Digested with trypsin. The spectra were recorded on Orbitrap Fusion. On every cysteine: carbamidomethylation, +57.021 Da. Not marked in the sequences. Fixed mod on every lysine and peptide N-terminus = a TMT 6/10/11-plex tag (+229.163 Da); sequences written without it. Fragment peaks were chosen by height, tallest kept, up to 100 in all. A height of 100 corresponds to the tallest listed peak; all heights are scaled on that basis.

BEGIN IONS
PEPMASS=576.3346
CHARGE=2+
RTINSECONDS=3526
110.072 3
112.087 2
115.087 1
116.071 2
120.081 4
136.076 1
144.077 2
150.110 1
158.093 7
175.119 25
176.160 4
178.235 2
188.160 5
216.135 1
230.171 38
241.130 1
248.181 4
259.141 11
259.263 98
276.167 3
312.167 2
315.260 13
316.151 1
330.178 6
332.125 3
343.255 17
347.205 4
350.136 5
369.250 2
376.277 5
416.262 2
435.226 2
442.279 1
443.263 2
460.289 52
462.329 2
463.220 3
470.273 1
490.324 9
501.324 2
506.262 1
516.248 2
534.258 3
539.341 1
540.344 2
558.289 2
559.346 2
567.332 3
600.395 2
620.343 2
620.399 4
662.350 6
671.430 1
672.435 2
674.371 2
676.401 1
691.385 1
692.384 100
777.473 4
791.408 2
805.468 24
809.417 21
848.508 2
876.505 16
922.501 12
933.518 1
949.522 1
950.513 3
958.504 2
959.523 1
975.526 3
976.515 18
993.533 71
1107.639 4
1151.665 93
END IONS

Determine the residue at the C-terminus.
R = arginine.

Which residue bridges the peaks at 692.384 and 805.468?
Difference 113.084, in line with leucine or isoleucine (L/I) (residue mass 113.084).

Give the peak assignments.
175.119: y1 +R, 276.167: y2 +T, 347.205: y3 +A, 460.289: y4 +I, 662.350: y6 +SD, 809.417: y7 +F, 343.255: b1 +L, 490.324: b2 +F, 692.384: b4 +SD, 805.468: b5 +I, 876.505: b6 +A, 158.093: y1-NH3, 259.141: y2-NH3, 330.178: y3-NH3, 442.279: y4-H2O, 443.263: y4-NH3, 558.289: y5-NH3, 791.408: y7-H2O, 559.346: b3-H2O, 674.371: b4-H2O, 315.260: a1, 462.329: a2, 777.473: a5, 848.508: a6, 567.332: p-H2O²⁺, 1151.665: p, 316.151: int(SDI), 332.125: int(FSD-H2O), 350.136: int(FSD), 463.220: int(FSDI), 112.087: imm(R-NH3), 120.081: imm(F), 230.171: whole tag

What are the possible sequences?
{"LFSDIATR": 0.99}